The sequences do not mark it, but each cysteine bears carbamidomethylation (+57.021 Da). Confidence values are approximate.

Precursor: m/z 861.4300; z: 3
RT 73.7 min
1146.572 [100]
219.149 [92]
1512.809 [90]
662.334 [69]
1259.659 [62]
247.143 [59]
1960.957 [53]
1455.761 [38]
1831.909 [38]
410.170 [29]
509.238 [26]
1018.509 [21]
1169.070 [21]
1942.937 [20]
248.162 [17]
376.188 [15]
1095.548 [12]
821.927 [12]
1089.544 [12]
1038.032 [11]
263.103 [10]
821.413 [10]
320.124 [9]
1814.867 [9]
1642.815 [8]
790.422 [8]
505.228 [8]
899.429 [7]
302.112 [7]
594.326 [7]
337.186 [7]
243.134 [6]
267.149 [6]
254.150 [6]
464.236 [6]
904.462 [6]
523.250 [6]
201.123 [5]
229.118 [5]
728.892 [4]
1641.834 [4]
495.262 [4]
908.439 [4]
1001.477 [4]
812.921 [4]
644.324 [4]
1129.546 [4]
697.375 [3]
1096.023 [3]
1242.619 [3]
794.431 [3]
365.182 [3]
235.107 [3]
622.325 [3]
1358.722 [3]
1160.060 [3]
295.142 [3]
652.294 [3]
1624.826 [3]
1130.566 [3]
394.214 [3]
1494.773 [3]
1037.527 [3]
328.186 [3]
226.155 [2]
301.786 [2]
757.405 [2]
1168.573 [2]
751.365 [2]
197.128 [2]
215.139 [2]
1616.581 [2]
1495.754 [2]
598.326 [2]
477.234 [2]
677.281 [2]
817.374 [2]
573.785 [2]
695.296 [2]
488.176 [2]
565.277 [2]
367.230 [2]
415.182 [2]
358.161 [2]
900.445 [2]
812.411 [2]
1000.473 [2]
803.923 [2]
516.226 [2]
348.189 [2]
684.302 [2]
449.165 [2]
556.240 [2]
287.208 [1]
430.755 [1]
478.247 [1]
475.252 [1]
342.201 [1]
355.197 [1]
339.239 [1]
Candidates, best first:
1. VFFDIEW[Trp->Kynurenin]EGPVLGANNKPTSETK | 0.90
Chemical formula: C117H176N28O38
Theoretical neutral mass: 2581.2700 Da
Mass error: -0.7 ppm
Share of listed intensity explained: 86%
Cleavages seen: 19 of 22
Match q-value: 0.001
Source protein: Peptidyl-prolyl cis-trans isomerase (SMACR_01404, A0A8S8ZUD7)
Annotation: 1146.57: y11, 219.15: a2, 1512.81: y15, 662.33: y6, 1259.66: y12, 247.14: b2, 1960.96: y18, 1455.76: y14, 1831.91: y17, 410.17: FFD internal, 509.24: b4, 1018.51: y9, 1942.94: y18-H2O, 248.16: y2, 376.19: FDI internal, 1089.54: y10, 263.10: FD internal, 821.41: y16²⁺, 320.12: EW[Trp->Kynurenin] internal, 1814.87: y17-NH3, 790.42: y7, 505.23: FDIE internal, 302.11: EW[Trp->Kynurenin]-H2O internal, 594.33: a5, 243.13: IE internal, 267.15: FF-CO internal, 254.15: GPV internal, 464.24: y4, 904.46: y8, 523.25: FFDI internal, 201.12: DI-CO internal, 229.12: DI internal, 1641.83: y16, 1001.48: y9-NH3, 812.92: y16-NH3²⁺, 644.32: y6-H2O, 1129.55: y11-NH3, 1242.62: y12-NH3, 235.11: FD-CO internal, 622.33: b5, 1358.72: y13, 1160.06: y21-NH3²⁺, 295.14: FF internal, 1624.83: y16-NH3, 394.21: b3, 1494.77: y15-H2O, 1037.53: y19²⁺, 226.16: KP internal, 1168.57: y21²⁺, 751.37: b6, 197.13: PV internal, 215.14: IE-CO internal, 1495.75: y15-NH3, 573.79: y11²⁺, 565.28: y5, 367.23: GPVL internal, 415.18: PTSE internal, 358.16: DIE internal, 812.41: y16-H2O²⁺, 516.23: PTSET internal, 449.17: EW[Trp->Kynurenin]E internal

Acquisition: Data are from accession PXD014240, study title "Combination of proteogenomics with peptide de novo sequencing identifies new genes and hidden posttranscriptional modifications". The sample was obtained from Sordaria macrospora. Conditions of this sample: strain: R19027 (wild type); genotype: wild type; genome: PRJNA391581; material: mycelium; time: 7 days; medium: BMM liquid medium; method: trypsin digestion, pH 8. Protease for the digest: trypsin.